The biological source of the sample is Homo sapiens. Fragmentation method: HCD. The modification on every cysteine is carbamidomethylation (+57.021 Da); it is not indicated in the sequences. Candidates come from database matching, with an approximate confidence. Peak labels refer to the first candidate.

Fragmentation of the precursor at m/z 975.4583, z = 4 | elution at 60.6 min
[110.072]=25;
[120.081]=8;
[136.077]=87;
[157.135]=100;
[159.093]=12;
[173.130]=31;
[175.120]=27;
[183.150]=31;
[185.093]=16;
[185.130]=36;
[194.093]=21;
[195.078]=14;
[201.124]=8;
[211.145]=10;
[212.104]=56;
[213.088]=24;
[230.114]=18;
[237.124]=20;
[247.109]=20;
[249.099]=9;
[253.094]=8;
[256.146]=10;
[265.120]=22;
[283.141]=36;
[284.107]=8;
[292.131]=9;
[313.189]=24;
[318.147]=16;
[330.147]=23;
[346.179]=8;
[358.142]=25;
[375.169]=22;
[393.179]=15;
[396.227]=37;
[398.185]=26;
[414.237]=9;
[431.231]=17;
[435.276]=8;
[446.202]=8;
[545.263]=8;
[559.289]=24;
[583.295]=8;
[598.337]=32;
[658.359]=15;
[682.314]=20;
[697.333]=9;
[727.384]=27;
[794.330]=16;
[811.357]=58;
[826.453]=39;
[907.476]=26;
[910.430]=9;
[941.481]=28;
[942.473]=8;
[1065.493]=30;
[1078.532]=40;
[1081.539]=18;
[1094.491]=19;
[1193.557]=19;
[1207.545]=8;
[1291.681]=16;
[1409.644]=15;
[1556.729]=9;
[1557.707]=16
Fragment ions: a2 157.14, immonium Y 136.08, internal PWNFHE 811.36, internal QT-H2O 212.10, y8 1078.53, y6 826.45, b4-H2O 396.23, internal PGQ 283.14, b2 185.13, y4 598.34, y17++ 1065.49, y7 941.48, y1 175.12, y5 727.38, internal PWN 398.19, immonium H 110.07, b3 313.19, b5-H2O 559.29, internal TY 265.12, internal QTY-H2O 375.17, internal PWNFH 682.31, internal TY-CO 237.12, internal TY-H2O 247.11, y9 1193.56, internal QT 230.11, internal QTY 393.18, y11 1409.64, b6-H2O 658.36, immonium W 159.09, b4 414.24, internal QY 292.13, y12 1556.73, immonium F 120.08, b8-NH3 942.47, internal DH 253.09, y3 435.28
Proposed sequence: AIQTYVPWNFHEPWPGQYQFSEDHDVEYFLR (high)
Chemical formula: C185H244N44O51
Calculated monoisotopic mass: 3897.7852 Da
Error: +4.8 ppm
Share of listed intensity explained: 70%
Backbone bonds with an ion: 14 of 30
Protein's organism: Homo sapiens
Measured neutral mass: 3897.804 Da